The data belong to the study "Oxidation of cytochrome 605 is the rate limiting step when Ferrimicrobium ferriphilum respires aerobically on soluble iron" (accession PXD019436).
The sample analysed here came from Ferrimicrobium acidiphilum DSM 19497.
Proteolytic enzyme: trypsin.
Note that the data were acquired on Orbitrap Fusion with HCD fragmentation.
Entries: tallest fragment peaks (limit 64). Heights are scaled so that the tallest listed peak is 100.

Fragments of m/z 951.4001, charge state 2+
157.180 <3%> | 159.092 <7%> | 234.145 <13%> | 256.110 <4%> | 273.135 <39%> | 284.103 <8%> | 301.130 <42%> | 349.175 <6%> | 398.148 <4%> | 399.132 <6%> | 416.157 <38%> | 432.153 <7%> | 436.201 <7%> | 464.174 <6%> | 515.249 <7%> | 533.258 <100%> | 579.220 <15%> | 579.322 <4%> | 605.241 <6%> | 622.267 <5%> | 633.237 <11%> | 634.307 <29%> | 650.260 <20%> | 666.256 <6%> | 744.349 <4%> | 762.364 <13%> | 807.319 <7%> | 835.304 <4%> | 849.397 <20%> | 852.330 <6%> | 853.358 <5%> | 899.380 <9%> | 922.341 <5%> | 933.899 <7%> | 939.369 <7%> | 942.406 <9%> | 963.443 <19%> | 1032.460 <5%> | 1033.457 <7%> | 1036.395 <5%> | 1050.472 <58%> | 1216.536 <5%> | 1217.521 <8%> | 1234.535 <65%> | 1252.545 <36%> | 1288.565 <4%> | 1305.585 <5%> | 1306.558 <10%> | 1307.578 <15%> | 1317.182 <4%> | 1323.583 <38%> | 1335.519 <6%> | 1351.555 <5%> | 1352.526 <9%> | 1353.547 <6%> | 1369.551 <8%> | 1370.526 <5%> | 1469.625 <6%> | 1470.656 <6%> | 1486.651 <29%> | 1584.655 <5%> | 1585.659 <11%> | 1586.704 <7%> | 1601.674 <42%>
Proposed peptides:
* NWDYAW[+15.9949]SNSQTPSDSK: 90%
Modifications: oxidation on W6 | Calculated mass: 1900.7864 Da | Mass error: -0.4 ppm | Explained intensity: 84% | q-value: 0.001 | From protein: Putative ABC transporter-binding protein (FEAC_27220, A0A0D8FQH5) | Protein positions: 288-303 | Residues the ladder does not order: N1-W2, S15-K16
Interpreted peaks: 533.258 is y5, 1234.535 is y11-H2O, 1050.472 is y10, 1601.674 is y14, 301.130 is b2, 273.135 is a2, 1323.583 is y12, 416.157 is b3, 1252.545 is y11, 634.307 is y6, 1486.651 is y13, 849.397 is y8, 650.260 is b5, 963.443 is y9, 579.220 is b4, 762.364 is y7, 234.145 is y2, 633.237 is b5-NH3, 1306.558 is y12-NH3, 1352.526 is b11-NH3, 942.406 is precursor-H2O²⁺, 284.103 is b2-NH3, 1369.551 is b11, 939.369 is b7, 436.201 is y4, 159.092 is immonium W, 515.249 is y5-H2O, 1033.457 is y10-H2O iso1, 852.330 is b6, 1469.625 is y13-NH3, 349.175 is y3, 399.132 is b3-NH3, 622.267 is a5, 1032.460 is y10-H2O, 1584.655 is y14-NH3, 922.341 is b7-NH3, 1305.585 is y12-H2O, 835.304 is b6-NH3, 744.349 is y7-H2O, 398.148 is b3-H2O